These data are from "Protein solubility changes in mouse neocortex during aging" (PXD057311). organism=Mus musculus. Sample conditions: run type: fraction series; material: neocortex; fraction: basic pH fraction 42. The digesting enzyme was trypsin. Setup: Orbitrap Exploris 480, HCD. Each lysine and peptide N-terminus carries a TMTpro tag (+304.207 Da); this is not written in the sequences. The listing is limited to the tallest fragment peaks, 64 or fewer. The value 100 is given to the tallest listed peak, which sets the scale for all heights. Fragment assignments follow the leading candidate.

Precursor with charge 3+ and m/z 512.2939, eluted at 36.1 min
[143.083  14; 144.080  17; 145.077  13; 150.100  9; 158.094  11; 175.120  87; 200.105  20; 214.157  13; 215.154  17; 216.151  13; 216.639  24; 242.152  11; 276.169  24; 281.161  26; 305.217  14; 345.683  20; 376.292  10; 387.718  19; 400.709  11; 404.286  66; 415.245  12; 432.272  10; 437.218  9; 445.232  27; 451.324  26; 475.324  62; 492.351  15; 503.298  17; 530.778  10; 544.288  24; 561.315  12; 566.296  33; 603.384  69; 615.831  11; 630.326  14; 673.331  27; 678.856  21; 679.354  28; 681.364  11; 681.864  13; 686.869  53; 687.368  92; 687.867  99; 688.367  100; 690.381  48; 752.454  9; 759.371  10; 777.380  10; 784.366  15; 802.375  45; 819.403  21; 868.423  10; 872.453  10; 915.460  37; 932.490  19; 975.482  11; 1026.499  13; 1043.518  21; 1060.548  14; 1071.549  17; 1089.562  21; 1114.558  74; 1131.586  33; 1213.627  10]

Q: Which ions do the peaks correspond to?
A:
158.094	y(1)-NH3
175.120	y(1)
200.105	int AQ
214.157	int QL-CO
216.639	y(3)++
242.152	int QL
276.169	y(2)
281.161	y(4)++
305.217	intact tag
345.683	y(5)++
376.292	a(1)
404.286	b(1)
415.245	y(3)-NH3
432.272	y(3)
475.324	b(2)
530.778	y(8)++
544.288	y(4)-NH3
561.315	y(4)
566.296	y(9)++
603.384	b(3)
673.331	y(5)-NH3
802.375	y(6)-NH3
819.403	y(6)
915.460	y(7)-NH3
932.490	y(7)
1043.518	y(8)-NH3
1060.548	y(8)
1114.558	y(9)-NH3
1131.586	y(9)

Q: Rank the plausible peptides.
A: VAQLEEERTR
Estimated probability: 0.99